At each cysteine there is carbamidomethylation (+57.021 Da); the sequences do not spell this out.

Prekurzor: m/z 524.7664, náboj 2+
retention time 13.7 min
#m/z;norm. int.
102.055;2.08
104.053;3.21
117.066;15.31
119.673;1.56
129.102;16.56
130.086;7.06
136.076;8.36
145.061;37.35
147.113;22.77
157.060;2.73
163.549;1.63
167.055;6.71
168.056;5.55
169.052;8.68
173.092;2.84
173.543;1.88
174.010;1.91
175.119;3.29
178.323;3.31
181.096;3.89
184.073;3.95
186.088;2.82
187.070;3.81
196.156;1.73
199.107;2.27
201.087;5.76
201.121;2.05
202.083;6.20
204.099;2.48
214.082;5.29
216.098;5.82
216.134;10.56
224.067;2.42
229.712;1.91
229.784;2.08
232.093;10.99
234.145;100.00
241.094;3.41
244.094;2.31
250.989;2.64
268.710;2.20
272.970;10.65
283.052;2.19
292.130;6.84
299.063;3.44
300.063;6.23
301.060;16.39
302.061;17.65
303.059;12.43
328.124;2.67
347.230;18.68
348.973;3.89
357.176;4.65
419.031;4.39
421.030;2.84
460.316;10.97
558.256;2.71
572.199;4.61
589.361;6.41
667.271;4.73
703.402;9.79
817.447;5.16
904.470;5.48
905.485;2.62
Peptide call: SGSNNELISK
ID confidence: high
Modified residues: none
Calculated mass: 1047.5197 Da
Mass error: -1.3 ppm
Explained intensity: 63%
Bonds covered: 8 of 9
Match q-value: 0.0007
Protein: LOC398543 protein (LOC398543, Q6DDW5)
Protein's organism: Xenopus laevis
Fragment ions: imm E at 102.055; a2 at 117.066; y1-H2O at 129.102; y1-NH3 at 130.086; b2 at 145.061; y1 at 147.113; int. SN-H2O at 184.073; int. SN at 202.083; a3 at 204.099; b3-H2O at 214.082; int. NE-CO at 216.098; y2-H2O at 216.134; b3 at 232.093; y2 at 234.145; int. NE at 244.094; b4-H2O at 328.124; y3 at 347.230; int. NEL at 357.176; y4 at 460.316; b6-NH3 at 572.199; y5 at 589.361; y6 at 703.402; y7 at 817.447; y8 at 904.470

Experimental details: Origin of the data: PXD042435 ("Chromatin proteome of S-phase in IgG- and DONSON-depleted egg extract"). The sample was prepared from Xenopus laevis. The sample: material: egg extract replicating chromatin; fraction: band 09. Peptides were generated by digestion with trypsin. Source instrument: Orbitrap Fusion Lumos.